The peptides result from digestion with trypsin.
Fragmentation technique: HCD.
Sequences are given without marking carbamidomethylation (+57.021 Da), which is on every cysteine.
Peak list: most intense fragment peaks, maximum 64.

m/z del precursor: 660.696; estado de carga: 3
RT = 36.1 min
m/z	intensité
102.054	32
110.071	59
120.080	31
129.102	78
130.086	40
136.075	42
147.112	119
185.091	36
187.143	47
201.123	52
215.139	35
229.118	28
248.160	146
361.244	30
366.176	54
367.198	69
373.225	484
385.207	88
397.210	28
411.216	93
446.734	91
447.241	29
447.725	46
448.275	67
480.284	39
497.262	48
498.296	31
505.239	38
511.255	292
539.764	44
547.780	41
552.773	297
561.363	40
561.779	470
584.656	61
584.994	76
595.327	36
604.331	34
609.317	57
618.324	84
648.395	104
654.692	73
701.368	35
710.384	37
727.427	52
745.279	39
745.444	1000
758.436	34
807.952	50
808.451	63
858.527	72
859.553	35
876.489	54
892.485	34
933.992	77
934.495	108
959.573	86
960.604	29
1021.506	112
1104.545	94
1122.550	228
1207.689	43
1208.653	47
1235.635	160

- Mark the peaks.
  147.112: y1+ +K, 248.160: y2+ +T, 361.244: y3+ +I, 448.275: y4+ +S, 561.363: y5+ +L, 648.395: y6+ +S, 745.444: y7+ +P, 373.225: y7++, 858.527: y8+ +L, 959.573: y9+ +T, 807.952: y15++, 876.489: y16++ +H, 584.656: y16+++, 933.992: y17++ +D, 229.118: b2+ +LD, 366.176: b3+ +H, 411.216: b7++, 446.734: b8++ +A, 1021.506: b9+ +E, 511.255: b9++, 1122.550: b10+ +T, 561.779: b10++, 1235.635: b11+ +L, 618.324: b11++, 129.102: y1-H2O+, 130.086: y1-NH3+, 727.427: y7-H2O+, 1104.545: b10-H2O+, 552.773: b10-H2O++, 609.317: b11-H2O++, 201.123: a2+, 654.692: parent-H2O+++, 185.091: int. PS, 187.143: int. TL-CO, 215.139: int. TL, 385.207: int. PSLS, 102.054: immonium E, 110.071: immonium H, 584.994: y16+++ 13C, 808.451: y15++ 13C, 934.495: y17++ 13C

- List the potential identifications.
  LDHVRAEAETLPSLSITK
Posterior probability: 0.99